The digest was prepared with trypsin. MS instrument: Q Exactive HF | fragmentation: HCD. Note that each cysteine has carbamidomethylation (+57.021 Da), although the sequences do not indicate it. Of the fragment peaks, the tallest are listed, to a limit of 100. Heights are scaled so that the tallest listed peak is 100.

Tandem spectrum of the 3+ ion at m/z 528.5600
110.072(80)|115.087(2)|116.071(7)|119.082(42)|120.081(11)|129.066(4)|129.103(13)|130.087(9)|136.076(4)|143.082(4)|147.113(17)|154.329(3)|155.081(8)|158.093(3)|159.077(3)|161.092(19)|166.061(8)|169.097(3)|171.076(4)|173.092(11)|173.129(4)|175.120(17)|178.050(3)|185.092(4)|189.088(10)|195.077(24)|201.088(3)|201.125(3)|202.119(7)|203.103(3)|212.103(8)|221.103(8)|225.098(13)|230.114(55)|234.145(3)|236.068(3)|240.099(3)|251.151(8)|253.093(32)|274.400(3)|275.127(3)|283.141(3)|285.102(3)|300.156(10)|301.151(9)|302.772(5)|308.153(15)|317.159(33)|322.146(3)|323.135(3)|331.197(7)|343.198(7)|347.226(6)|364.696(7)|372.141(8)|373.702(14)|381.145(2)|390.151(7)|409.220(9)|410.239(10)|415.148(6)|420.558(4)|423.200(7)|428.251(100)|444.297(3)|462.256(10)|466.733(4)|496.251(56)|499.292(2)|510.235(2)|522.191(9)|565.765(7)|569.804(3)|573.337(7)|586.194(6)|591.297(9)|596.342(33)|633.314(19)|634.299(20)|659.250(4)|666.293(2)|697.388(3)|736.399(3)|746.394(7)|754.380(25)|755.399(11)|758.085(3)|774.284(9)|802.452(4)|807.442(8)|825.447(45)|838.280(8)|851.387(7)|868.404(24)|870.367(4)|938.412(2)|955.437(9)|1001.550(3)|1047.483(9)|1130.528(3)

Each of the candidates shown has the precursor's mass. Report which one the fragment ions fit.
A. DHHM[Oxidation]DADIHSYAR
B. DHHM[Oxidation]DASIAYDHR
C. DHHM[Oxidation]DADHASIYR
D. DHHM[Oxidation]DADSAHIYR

A; DHHM[Oxidation]DADIHSYAR. b and y ions matched to peaks: 13 for A, 6 for B, 9 for C and 9 for D.

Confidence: 0.99
Fragment annotation: 175.120 y_1; 409.220 y_3; 496.251 y_4; 633.314 y_5; 317.159 y_5^2; 746.394 y_6; 373.702 y_6^2; 466.733 y_8^2; 1047.483 y_9; 666.293 y_11^2; 253.093 b_2; 390.151 b_3; 838.280 b_7; 158.093 y_1-NH3; 308.153 y_5-H2O^2; 364.696 y_6-H2O^2; 1130.528 y_10-CH4SO; 372.141 b_3-H2O; 659.250 b_6-CH4SO; 774.284 b_7-CH4SO; 225.098 a_2; 300.156 int. ADI; 110.072 imm(H); 136.076 imm(Y)
Apparently also in the isolation window: TSNYEDTVK (2+, m/z 528.74): 147.113 y_1; 189.088 b_2; 347.226 y_3; 462.256 y_4; 591.297 y_5; 868.404 y_7; 955.437 y_8